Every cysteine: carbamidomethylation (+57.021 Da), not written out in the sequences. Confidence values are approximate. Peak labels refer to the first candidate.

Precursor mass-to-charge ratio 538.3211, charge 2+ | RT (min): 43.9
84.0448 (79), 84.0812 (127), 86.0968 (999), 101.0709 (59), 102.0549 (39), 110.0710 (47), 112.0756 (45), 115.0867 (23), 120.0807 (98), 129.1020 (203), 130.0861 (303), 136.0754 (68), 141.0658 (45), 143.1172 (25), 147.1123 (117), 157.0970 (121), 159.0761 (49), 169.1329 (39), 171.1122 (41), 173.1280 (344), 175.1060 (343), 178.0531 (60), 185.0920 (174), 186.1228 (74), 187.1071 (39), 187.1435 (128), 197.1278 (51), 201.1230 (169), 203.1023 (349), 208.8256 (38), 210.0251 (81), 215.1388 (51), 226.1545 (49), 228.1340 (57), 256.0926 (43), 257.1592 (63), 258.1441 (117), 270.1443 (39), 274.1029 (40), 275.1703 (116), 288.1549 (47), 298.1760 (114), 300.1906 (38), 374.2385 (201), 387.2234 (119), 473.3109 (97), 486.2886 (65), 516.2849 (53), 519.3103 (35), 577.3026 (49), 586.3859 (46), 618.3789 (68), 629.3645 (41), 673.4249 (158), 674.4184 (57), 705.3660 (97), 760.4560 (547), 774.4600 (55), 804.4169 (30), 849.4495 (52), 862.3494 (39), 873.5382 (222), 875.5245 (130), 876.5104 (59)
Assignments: [(147.1123, "y(1) +K"), (275.1703, "y(2) +Q"), (374.2385, "y(3) +V"), (473.3109, "y(4) +V"), (586.3859, "y(5) +L"), (673.4249, "y(6) +S"), (760.4560, "y(7) +S"), (873.5382, "y(8) +I"), (203.1023, "b(2) +TT"), (129.1020, "y(1)-H2O"), (130.0861, "y(1)-NH3"), (257.1592, "y(2)-H2O"), (258.1441, "y(2)-NH3"), (185.0920, "b(2)-H2O"), (298.1760, "b(3)-H2O"), (175.1060, "a(2)"), (173.1280, "int IS-CO"), (187.1435, "int TI-CO"), (197.1278, "int TI-H2O"), (201.1230, "int IS"), (215.1388, "int TI"), (228.1340, "int VQ"), (270.1443, "int ISS-H2O"), (288.1549, "int ISS"), (300.1906, "int SLV"), (387.2234, "int SSLV"), (84.0448, "immonium Q-NH3"), (84.0812, "immonium K-NH3"), (86.0968, "immonium L/I"), (101.0709, "immonium Q")]
Peptide: TTISSLVVQK [99%]
Modifications: none
Molecular formula: C47H86N12O16
Theoretical neutral mass: 1074.6285 Da
Precursor error: -0.8 ppm
Share of listed intensity explained: 74%
Bonds covered: 8 of 9
Protein: Asp23/Gls24 family envelope stress response protein (RAM_13595, A0A9R0NV24)
Residues: 24-33
Protein's organism: Amycolatopsis mediterranei
Measured neutral mass: 1074.628 Da
Order not shown by the fragments: none

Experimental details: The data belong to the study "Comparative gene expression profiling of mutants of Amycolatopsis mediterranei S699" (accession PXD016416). organism=Amycolatopsis mediterranei S699. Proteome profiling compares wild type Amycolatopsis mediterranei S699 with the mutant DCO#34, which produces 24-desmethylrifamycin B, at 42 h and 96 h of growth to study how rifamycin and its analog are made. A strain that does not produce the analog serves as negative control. The peptides come from proteins digested with trypsin. The spectra were recorded on Q Exactive.